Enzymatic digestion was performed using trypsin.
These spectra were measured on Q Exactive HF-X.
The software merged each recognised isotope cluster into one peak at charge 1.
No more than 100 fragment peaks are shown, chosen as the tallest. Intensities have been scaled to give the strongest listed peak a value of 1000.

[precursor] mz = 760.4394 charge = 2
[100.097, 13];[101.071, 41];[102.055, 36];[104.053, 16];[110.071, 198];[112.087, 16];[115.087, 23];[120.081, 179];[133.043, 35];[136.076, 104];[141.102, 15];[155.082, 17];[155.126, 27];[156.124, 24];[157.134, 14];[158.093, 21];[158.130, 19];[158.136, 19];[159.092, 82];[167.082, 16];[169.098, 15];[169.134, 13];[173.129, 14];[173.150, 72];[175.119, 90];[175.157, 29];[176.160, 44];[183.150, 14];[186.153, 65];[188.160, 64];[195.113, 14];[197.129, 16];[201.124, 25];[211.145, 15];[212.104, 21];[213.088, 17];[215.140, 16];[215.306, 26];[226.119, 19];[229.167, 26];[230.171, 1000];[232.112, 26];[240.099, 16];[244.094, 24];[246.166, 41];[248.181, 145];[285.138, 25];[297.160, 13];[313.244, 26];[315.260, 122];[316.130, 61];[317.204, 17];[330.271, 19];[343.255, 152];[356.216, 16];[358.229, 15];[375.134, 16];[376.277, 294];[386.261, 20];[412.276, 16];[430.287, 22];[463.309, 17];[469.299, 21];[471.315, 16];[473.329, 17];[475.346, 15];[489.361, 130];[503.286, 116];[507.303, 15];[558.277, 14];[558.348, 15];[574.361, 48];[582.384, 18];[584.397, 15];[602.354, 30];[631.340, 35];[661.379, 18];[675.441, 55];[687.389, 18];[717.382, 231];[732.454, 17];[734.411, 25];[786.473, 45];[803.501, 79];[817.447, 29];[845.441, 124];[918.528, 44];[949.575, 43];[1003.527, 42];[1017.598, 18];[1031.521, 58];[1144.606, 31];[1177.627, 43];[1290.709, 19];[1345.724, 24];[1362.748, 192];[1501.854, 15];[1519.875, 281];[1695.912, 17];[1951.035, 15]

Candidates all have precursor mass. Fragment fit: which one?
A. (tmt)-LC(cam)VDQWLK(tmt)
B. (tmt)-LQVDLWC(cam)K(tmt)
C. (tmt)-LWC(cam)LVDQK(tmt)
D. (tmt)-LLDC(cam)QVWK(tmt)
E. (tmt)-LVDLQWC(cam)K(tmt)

It's A: (tmt)-LC(cam)VDQWLK(tmt).

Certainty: 99%
Assignments:
101.071,Q immonium
133.043,C(cam) immonium
159.092,W immonium
230.171,tag ion
315.260,a1
343.255,b1
375.134,C(cam)VD internal
376.277,y1
489.361,y2
503.286,b2
574.361,a3
602.354,b3
675.441,y3
717.382,b4
786.473,y4-17
803.501,y4
817.447,a5
845.441,b5
918.528,y5
1003.527,a6
1017.598,y6
1031.521,b6
1144.606,b7
1177.627,y7
1519.875,p